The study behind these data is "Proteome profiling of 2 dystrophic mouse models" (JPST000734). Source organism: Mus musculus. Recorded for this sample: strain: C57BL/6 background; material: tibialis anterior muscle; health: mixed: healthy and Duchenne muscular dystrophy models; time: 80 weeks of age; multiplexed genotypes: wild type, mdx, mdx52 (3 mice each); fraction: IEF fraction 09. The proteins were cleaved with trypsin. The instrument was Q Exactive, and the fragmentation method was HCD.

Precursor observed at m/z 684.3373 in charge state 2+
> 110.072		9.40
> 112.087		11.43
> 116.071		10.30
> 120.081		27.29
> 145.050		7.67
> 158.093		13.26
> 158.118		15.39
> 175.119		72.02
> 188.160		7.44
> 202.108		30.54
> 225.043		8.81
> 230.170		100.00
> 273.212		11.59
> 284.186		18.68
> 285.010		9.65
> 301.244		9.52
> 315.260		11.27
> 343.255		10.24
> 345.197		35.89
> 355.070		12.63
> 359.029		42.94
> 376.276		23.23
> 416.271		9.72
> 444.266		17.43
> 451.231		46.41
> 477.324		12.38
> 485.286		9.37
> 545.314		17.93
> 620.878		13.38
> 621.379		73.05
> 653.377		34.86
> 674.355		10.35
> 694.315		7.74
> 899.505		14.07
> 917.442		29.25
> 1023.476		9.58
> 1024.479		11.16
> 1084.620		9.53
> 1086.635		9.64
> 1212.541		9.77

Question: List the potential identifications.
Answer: [TMT6plex]-DVTEQDFER [near certain, 99%]

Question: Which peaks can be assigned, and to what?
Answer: 112.087 imm R-NH3, 120.081 imm F, 158.093 y1-NH3, 175.119 y1, 230.170 whole tag, 345.197 b1, 416.271 a2, 444.266 b2, 451.231 y3, 545.314 b3, 674.355 b4, 694.315 y5, 917.442 b6, 1023.476 y8, 1024.479 y8 13C